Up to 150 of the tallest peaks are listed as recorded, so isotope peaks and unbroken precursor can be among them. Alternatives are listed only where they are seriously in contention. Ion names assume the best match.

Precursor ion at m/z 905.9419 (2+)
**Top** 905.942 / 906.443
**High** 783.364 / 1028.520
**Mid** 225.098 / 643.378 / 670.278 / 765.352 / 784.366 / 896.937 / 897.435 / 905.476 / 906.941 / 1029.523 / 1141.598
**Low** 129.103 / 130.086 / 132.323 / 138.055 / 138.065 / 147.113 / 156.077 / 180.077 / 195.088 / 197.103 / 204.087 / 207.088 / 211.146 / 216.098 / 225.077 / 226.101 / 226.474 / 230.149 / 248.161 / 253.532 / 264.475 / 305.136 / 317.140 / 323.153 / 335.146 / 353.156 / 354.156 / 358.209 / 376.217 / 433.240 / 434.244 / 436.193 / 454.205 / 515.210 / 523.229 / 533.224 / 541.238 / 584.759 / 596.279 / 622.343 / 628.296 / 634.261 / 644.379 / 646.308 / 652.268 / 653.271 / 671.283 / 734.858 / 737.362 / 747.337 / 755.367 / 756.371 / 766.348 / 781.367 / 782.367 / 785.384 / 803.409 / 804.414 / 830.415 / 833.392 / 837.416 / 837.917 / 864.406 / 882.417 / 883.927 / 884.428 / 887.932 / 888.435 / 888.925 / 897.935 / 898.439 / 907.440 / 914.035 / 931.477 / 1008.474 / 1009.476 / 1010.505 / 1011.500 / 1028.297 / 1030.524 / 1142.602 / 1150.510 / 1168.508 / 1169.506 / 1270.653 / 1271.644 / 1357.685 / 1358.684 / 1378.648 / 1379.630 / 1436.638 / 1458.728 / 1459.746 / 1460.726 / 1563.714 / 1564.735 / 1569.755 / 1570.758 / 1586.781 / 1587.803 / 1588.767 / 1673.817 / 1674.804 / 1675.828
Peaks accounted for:
  147.113 y_1
  248.161 y_2
  376.217 y_3
  433.240 y_4
  643.378 y_6
  803.409 y_7
  931.477 y_8
  1028.520 y_9
  1141.598 y_10
  1270.653 y_11
  1357.685 y_12
  1458.728 y_13
  1586.781 y_14
  1673.817 y_15
  837.416 y_15 2+
  225.098 b_2
  353.156 b_3
  454.205 b_4
  541.238 b_5
  670.278 b_6
  783.364 b_7
  1008.474 b_9
  1168.508 b_10
  584.759 b_10 2+
  1378.648 b_12
  1563.714 b_14
  129.103 y_1-H2O
  130.086 y_1-NH3
  230.149 y_2-H2O
  358.209 y_3-H2O
  1010.505 y_9-H2O
  1011.500 y_9-NH3
  1569.755 y_14-NH3
  207.088 b_2-H2O
  335.146 b_3-H2O
  436.193 b_4-H2O
  523.229 b_5-H2O
  652.268 b_6-H2O
  765.352 b_7-H2O
  1150.510 b_10-H2O
  197.103 a_2
  755.367 a_7
  896.937 precursor-H2O 2+
  905.942 precursor 2+
  211.146 int IP
  216.098 int SQ
  226.101 b_2 isotope
  354.156 b_3 isotope
  434.244 y_4 isotope
  644.379 y_6 isotope
  653.271 b_6-H2O isotope
  671.283 b_6 isotope
  756.371 a_7 isotope
  766.348 b_7-H2O isotope
  784.366 b_7 isotope
  804.414 y_7 isotope
  837.917 y_15 2+ isotope
  897.435 precursor-H2O 2+ isotope
  897.935 precursor-H2O 2+ 2nd isotope
  898.439 precursor-H2O 2+ 3rd isotope
  906.443 precursor 2+ isotope
  906.941 precursor 2+ 2nd isotope
  907.440 precursor 2+ 3rd isotope
  1009.476 b_9 isotope
  1029.523 y_9 isotope
  1030.524 y_9 2nd isotope
  1142.602 y_10 isotope
  1169.506 b_10 isotope
  1358.684 y_12 isotope
  1570.758 y_14-NH3 isotope
Likeliest peptide: HSQTSEIPQC(cam)PLGQTK (confident, 99%)
Modified residues: carbamidomethylation on C10 | Protein's organism: Pristionchus pacificus | Residues the ladder does not order: P11-L12

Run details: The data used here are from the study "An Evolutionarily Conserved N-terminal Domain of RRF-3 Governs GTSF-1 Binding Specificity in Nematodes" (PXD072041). The study covers Caenorhabditis briggsae and Pristionchus pacificus. Gravid adult lysate immunoprecipitation; short SDS-PAGE run, in-gel trypsin digestion, StageTip desalting; nano-LC C18 94 min gradient on Q Exactive Plus, top 10 data-dependent acquisition, label-free quantification with MaxQuant. The sample was digested using trypsin. Note that the data were acquired on Q Exactive Plus with HCD fragmentation.